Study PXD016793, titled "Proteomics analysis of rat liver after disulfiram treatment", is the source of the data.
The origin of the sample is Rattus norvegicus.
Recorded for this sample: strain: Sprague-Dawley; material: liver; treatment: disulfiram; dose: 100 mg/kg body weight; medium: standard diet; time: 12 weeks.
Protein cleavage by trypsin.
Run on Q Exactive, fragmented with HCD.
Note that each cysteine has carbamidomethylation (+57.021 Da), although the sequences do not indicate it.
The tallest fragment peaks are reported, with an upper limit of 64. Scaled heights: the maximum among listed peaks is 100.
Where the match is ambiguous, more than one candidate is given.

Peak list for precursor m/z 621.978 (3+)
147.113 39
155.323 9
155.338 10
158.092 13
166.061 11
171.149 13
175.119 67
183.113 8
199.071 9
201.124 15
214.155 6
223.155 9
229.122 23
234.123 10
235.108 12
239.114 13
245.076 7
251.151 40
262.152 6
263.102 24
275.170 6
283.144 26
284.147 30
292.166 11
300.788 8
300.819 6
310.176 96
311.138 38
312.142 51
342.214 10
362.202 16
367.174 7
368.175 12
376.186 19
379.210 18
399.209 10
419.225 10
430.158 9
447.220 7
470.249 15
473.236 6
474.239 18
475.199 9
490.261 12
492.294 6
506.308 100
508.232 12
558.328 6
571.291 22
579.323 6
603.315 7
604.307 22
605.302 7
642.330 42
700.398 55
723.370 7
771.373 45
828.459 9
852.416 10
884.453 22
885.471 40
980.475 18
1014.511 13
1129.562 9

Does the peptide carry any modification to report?
Nope.

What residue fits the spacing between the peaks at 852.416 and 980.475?
They sit 128.059 apart, and that matches glutamine (Q) (residue mass 128.059).

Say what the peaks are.
ion	m/z
y1+	175.119
y2+	262.152
y3+	399.209
y4+	470.249
y5+	571.291
y6+	642.330
y7+	771.373
y8+	884.453
b2+	251.151
b3+	379.210
b4+	492.294
b5+	579.323
b7+	723.370
b8+	852.416
b9+	980.475
y1-NH3+	158.092
a2+	223.155

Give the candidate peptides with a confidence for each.
LHQLSGSEQLEATAHSR (good, 90%)

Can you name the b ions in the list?
b2, b3, b4, b5, b7, b8 and b9.

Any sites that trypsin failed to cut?
No, none.

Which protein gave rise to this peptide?
C-Jun-amino-terminal kinase-interacting protein 4 (Spag9, A0A0G2K6E8), residues 179 to 195.

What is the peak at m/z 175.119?
The peak at m/z 175.119 belongs to y1+, i.e. the last residue (R), charge 1+.